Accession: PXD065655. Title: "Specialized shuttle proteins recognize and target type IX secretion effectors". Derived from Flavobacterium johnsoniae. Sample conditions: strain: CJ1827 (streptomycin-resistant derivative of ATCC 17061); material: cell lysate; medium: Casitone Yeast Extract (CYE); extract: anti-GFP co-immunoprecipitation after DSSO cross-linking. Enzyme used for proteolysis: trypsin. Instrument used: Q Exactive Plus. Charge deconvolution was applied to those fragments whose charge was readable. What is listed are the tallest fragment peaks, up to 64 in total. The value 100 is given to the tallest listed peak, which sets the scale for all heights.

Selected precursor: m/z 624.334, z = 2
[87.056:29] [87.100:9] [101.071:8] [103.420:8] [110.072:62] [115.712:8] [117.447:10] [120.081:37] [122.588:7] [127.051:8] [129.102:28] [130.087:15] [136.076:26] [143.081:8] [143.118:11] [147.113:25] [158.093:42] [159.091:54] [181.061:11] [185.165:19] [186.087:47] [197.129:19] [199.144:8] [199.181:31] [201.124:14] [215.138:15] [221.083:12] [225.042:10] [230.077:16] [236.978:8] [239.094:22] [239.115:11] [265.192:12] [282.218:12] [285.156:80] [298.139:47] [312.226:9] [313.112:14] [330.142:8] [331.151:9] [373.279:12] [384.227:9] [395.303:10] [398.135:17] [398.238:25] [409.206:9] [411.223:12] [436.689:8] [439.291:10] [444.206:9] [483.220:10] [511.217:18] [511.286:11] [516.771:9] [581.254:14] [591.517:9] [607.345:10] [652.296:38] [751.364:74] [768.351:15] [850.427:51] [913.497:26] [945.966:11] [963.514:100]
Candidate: NAVLVVAGDFDK (high, 99%)
Elemental formula: C56H90N14O18; Calculated monoisotopic mass: 1246.6558 Da; Matched intensity: 47%; Bonds covered: 8 of 11; Observed mass: 1246.653 Da; Cleavage: one end was not made by the enzyme; Stretches of unproven order: N1-A2, G8-D9, F10-D11
Peaks accounted for: 147.113 = y1, 409.206 = y3, 581.254 = y5, 652.296 = y6, 751.364 = y7, 850.427 = y8, 963.514 = y9, 186.087 = b2, 285.156 = b3, 398.238 = b4, 129.102 = y1-H2O, 130.087 = y1-NH3, 87.056 = a1, 158.093 = a2, 199.144 = VV internal, 312.226 = VLV internal, 120.081 = imm F